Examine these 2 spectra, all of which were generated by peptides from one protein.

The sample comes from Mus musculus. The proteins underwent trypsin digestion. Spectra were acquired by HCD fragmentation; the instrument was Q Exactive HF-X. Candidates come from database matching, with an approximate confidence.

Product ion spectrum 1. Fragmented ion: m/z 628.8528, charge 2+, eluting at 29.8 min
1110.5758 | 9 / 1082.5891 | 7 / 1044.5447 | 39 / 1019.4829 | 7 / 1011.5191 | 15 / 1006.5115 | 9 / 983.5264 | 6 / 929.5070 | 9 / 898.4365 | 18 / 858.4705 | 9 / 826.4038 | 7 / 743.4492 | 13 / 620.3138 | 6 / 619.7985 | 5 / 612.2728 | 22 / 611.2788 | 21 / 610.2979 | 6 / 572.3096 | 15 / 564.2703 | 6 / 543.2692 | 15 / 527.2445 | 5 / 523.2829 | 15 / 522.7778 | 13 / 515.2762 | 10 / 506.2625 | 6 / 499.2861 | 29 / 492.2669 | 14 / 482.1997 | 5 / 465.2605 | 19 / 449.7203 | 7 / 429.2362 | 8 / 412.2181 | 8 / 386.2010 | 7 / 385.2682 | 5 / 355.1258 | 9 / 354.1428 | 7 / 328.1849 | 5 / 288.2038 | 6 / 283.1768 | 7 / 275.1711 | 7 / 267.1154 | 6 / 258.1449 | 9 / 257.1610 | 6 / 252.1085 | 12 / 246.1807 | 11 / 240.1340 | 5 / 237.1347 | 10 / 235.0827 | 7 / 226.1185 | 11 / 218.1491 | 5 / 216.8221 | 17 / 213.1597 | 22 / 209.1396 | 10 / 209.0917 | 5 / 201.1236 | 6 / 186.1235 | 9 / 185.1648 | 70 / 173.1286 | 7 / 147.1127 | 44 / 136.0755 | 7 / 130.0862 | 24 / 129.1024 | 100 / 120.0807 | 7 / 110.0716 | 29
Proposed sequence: LVDADNRNLVK (confident, 99%)
Ion assignments: y1 at 147.11 | y2 at 246.18 | y6 at 743.45 | y7 at 858.47 | y8 at 929.51 | y8++ at 465.26 | y9 at 1044.54 | y9++ at 522.78 | y10++ at 572.31 | b2 at 213.16 | b3 at 328.18 | b8 at 898.44 | b8++ at 449.72 | b9 at 1011.52 | b9++ at 506.26 | b10 at 1110.58 | y1-H2O at 129.10 | y1-NH3 at 130.09 | a2 at 185.16 | a9 at 983.53 | a10 at 1082.59 | y9++ iso1 at 523.28

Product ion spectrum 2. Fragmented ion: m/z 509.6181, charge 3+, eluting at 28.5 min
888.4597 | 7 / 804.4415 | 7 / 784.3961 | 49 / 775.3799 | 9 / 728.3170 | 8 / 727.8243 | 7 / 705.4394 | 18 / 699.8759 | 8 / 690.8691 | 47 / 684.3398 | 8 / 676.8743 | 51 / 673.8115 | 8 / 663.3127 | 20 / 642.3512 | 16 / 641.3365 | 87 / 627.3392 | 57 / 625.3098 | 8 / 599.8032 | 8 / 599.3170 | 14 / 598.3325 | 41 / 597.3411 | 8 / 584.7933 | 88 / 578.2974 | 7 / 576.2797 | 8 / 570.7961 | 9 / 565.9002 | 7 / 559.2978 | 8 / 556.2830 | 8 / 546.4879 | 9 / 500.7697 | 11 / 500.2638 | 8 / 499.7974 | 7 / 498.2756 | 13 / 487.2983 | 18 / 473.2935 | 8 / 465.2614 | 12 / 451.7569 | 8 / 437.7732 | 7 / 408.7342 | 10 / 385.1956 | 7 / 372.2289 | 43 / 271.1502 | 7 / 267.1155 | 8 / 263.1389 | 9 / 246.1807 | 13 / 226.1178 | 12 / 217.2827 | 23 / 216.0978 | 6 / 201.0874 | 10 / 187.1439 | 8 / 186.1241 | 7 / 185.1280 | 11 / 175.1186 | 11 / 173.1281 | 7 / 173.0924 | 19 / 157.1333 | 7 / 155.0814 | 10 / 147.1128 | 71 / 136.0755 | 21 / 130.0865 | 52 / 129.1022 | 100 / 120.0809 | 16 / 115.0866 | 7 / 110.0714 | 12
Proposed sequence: NRLVDADNRNLVK (confident, 99%)
Ion assignments: y1 at 147.11 | y2 at 246.18 | y6++ at 372.23 | y8++ at 465.26 | b2 at 271.15 | b5 at 598.33 | b7 at 784.40 | b10++ at 584.79 | b11++ at 641.34 | b12++ at 690.87 | y1-H2O at 129.10 | y1-NH3 at 130.09 | b10-NH3++ at 576.28 | internal NRN at 385.20 | internal NRNL at 498.28

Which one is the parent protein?
Eukaryotic translation initiation factor 2D (Eif2d, Q61211).

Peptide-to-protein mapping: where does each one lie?
NRLVDADNRNLVK (409-421), LVDADNRNLVK (411-421).

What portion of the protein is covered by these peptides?
13 out of 570 residues (2%).